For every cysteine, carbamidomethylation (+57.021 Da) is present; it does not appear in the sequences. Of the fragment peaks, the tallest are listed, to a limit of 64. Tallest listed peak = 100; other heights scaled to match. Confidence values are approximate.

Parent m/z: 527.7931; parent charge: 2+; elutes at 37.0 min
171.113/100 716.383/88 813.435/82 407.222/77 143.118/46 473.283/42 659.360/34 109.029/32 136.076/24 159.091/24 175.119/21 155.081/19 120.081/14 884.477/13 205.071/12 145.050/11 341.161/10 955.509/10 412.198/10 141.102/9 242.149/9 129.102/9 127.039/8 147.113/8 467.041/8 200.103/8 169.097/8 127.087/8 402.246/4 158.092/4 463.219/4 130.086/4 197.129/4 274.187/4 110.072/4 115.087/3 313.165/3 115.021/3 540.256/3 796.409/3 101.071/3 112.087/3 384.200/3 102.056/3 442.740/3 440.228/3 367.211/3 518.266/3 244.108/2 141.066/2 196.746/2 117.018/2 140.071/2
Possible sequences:
- VAAPGWAQVR | high
Modified residues: none | Precursor error: -0.3 ppm | Matched intensity: 79% | Cleavages seen: 9 of 9 | From protein: Extracellular serine/threonine protein kinase FAM20C (FAM20C, Q8IXL6) | Precursor neutral mass: 1053.572 Da | Order not shown by the fragments: none
Labelled peaks:
171.113: b2
716.383: y6
813.435: y7
407.222: y7(2+)
143.118: a2
473.283: y4
659.360: y5
159.091: imm. W
175.119: y1
155.081: int. PG
884.477: y8
341.161: int. PGW
955.509: y9
412.198: int. APGW
141.102: int. AP-28
242.149: b3
200.103: int. AQ
169.097: int. AP
127.087: int. PG-28
402.246: y3
158.092: y1-17
274.187: y2
540.256: int. PGWAQ
796.409: y7-17
101.071: imm. Q
112.087: imm. R-17
442.740: y8(2+)
244.108: int. GW

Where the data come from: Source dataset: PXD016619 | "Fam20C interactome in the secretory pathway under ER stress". Species of origin: Homo sapiens. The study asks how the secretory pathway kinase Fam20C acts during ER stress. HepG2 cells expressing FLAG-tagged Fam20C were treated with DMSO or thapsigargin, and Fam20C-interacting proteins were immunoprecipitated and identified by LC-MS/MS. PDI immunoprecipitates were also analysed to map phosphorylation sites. Protease used: trypsin. Instrument used: Q Exactive. Fragmentation used: HCD.